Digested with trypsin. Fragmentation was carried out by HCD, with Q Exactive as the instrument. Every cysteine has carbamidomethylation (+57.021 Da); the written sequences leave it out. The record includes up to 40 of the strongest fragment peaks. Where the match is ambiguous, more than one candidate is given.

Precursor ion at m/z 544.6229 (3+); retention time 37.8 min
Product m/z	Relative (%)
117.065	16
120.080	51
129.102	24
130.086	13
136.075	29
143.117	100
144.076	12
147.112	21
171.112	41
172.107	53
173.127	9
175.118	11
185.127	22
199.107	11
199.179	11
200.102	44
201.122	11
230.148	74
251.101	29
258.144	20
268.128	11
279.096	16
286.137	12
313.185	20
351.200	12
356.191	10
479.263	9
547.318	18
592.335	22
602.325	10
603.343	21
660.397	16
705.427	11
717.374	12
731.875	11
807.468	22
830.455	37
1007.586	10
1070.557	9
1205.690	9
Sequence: AVDYLNNHLLQGFK (confidence 99%)
Molecular formula: C75H114N20O21 | Calculated mass: 1630.8467 Da | Mass error: +0.1 ppm | Cleavages seen: 8 of 13 | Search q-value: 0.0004
Peaks accounted for:
- 147.112: y1
- 351.200: y3
- 479.263: y4
- 592.335: y5
- 705.427: y6
- 1070.557: y9
- 171.112: b2
- 286.137: b3
- 129.102: y1-H2O
- 130.086: y1-NH3
- 268.128: b3-H2O
- 143.117: a2
- 258.144: a3
- 251.101: internal DY-CO
- 279.096: internal DY
- 120.080: immonium F
- 136.075: immonium Y